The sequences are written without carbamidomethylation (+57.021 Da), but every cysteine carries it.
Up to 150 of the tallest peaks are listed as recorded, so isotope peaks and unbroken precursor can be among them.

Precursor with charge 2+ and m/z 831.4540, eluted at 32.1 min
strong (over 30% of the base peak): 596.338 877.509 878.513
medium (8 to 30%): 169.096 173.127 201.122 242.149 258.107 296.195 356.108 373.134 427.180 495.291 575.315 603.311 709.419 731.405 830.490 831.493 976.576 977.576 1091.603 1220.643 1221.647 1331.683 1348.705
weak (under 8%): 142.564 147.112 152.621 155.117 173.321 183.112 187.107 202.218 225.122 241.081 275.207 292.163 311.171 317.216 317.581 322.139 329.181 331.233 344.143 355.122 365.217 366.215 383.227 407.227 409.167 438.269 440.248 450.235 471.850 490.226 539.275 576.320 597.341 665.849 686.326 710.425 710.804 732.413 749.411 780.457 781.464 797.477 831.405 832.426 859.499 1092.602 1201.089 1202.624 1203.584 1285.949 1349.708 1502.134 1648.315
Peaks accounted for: 147.112 y1; 275.207 y2; 438.269 y3; 495.291 y4; 596.338 y5; 709.419 y6; 780.457 y7; 877.509 y8; 976.576 y9; 1091.603 y10; 1220.643 y11; 1348.705 y12; 201.122 b2; 686.326 b6; 859.499 y8-H2O; 1331.683 y12-NH3; 665.849 y12-H2O²⁺; 183.112 b2-H2O; 296.195 b3-H2O; 173.127 a2; 169.096 int PA; 242.149 int IQ; 258.107 int QE; 292.163 int YK; 311.171 int SIQ-H2O; 322.139 int TGY; 329.181 int SIQ; 344.143 int EDV; 355.122 int QED-H2O; 373.134 int QED; 383.227 int PAIT; 440.248 int PAITG; 450.235 int TGYK; 603.311 int PAITGY; 597.341 y5 iso1; 710.425 y6 iso1; 781.464 y7 iso1; 878.513 y8 iso1; 977.576 y9 iso1; 1092.602 y10 iso1; 1221.647 y11 iso1; 1349.708 y12 iso1
Plausible peptides: {"LSIQEDVPAITGYKK": "very strong, 99%"}
Modified residues: none; Elemental formula: C75H124N18O24; Theoretical neutral mass: 1660.9036 Da; Error: -6.1 ppm; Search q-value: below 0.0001; From protein: Uncharacterized protein (Fjoh_1080, A5FL04); Measured neutral mass: 1660.893 Da; Order not shown by the fragments: L1-S2

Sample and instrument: The sample derives from Flavobacterium johnsoniae UW101. The peptides come from proteins digested with trypsin. The experiment used Orbitrap Fusion Lumos as its mass spectrometer.